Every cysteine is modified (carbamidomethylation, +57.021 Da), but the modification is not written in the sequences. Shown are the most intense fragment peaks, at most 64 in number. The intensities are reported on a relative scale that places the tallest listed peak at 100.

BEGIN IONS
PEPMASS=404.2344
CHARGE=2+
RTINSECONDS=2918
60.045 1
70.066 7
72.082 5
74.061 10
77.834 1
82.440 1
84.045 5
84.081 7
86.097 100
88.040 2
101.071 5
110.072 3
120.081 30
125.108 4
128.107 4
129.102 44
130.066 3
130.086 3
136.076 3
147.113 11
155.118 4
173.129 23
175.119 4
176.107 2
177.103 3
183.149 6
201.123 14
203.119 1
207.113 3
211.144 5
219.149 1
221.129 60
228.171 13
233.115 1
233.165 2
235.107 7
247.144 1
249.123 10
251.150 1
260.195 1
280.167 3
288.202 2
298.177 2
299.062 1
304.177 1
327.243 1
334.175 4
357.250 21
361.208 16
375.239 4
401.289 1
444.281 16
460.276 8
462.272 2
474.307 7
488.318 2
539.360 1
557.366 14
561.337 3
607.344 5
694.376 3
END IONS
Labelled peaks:
233.115,y2 +VD
361.208,y3 +K
460.276,y4 +V
607.344,y5 +F
304.177,y5^2
694.376,y6 +S
201.123,b2 +LS
173.129,a2
334.175,int. SFV
375.239,int. FVK
462.272,int. SFVK
474.307,int. FVKV
60.045,Imm-S
72.082,Imm-V
84.081,Imm-K-NH3
86.097,Imm-L/I
88.040,Imm-D
120.081,Imm-F
Putative IDs:
1. LSFVKVD - 0.70

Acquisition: Sample organism: Homo sapiens. The sample: material: depleted plasma; treatment: adalimumab; clinical group: axial spondyloarthritis, non-responder. Digestion of the proteins employed trypsin. MS used: Q Exactive HF.